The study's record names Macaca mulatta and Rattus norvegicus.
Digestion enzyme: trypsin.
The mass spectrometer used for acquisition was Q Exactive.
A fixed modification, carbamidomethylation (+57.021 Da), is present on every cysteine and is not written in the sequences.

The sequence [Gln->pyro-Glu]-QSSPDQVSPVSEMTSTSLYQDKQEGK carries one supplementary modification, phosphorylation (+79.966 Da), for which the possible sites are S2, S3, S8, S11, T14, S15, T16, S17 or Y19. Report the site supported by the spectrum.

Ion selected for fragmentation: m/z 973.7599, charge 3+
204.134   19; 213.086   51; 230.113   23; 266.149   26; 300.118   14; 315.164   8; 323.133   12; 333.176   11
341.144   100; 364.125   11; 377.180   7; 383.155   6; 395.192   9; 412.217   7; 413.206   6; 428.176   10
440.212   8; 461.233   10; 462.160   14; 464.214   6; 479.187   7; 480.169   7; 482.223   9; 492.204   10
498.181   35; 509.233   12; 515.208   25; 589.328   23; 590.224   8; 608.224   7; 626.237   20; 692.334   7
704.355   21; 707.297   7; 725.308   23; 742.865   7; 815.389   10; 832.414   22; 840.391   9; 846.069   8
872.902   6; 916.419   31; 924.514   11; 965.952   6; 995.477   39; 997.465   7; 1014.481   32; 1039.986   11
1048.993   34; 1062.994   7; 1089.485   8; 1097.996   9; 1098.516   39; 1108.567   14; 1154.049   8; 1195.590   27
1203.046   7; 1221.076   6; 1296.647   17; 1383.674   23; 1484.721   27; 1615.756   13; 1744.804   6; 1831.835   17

Ion(s) y16²⁺ at 916.419, y18²⁺ at 1014.481 and y16 at 1831.835: match for S8, no match for S11. Take b5 at 498.181, b6 at 626.237 and b7 at 725.308: this evidence fits S8 and not S3. For b5 at 498.181, b6 at 626.237 and b7 at 725.308, S8 gives a match and placement on S2 gives none. So it is S8: [Gln->pyro-Glu]-QSSPDQVS[Phospho]PVSEMTSTSLYQDKQEGK.

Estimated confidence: 99%
Explained peaks:
204.134	y2
213.086	internal PD
300.118	internal SPD
315.164	y3-H2O
333.176	y3
341.144	internal PDQ
364.125	internal VS[Phospho]P
383.155	b4
428.176	internal SPDQ
440.212	internal PDQV
461.233	y4
480.169	b5-H2O
498.181	b5
589.328	y5
608.224	b6-H2O
626.237	b6
692.334	y12²⁺
704.355	y6
707.297	b7-H2O
725.308	b7
742.865	y13²⁺
815.389	y7-NH3
832.414	y7
872.902	y15²⁺
916.419	y16²⁺
965.952	y17²⁺
995.477	y8
1014.481	y18²⁺
1048.993	y19-H3PO4²⁺
1098.516	y20-H3PO4²⁺
1108.567	y9
1195.590	y10
1296.647	y11
1383.674	y12
1484.721	y13
1615.756	y14
1744.804	y15
1831.835	y16